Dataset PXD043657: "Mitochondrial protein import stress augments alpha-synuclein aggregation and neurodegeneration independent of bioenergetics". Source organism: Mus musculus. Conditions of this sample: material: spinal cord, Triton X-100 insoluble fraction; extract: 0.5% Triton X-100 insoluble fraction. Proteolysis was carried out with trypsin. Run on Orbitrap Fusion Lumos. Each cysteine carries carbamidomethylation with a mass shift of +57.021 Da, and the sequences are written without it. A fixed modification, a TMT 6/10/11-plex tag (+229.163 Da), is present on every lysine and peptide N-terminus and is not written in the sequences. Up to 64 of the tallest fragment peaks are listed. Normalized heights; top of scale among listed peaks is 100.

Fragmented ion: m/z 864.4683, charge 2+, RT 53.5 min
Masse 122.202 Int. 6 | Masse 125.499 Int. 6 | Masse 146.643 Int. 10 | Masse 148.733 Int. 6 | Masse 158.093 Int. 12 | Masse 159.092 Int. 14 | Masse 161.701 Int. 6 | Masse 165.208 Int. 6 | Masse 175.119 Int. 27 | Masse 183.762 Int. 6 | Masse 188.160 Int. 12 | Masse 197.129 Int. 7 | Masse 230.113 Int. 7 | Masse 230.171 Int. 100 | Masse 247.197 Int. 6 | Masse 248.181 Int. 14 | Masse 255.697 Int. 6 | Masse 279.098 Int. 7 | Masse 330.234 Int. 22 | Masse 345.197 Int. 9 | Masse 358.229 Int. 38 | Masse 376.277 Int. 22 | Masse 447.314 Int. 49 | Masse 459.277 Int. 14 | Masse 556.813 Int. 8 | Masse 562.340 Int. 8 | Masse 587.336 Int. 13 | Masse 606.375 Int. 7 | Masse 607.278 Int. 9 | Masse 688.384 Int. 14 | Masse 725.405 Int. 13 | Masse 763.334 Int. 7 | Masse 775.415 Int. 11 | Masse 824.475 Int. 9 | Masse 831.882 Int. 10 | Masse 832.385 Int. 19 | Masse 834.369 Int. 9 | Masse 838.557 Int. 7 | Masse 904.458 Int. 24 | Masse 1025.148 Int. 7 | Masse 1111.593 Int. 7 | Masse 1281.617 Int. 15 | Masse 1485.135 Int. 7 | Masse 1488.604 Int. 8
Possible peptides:
* QTQTSEVYDAK [99%]
Calculated mass: 1726.9143 Da; Error: +4.5 ppm; Intensity explained: 59%; Protein: Pericentriolar material 1 protein (Pcm1, Q9R0L6); Location: 1749-1759; Taxon: Mus musculus; Precursor neutral mass: 1726.922 Da; Order not fixed by the main ion series: none
Fragment assignments: int. TQ = 230.11 | intact tag = 230.17 | int. YD = 279.10 | a1 = 330.23 | b1 = 358.23 | y1 = 376.28 | y2 = 447.31 | b2 = 459.28 | y3 = 562.34 | b3 = 587.34 | b4 = 688.38 | y4 = 725.41 | b5 = 775.42 | y5 = 824.48 | b6 = 904.46 | b9 = 1281.62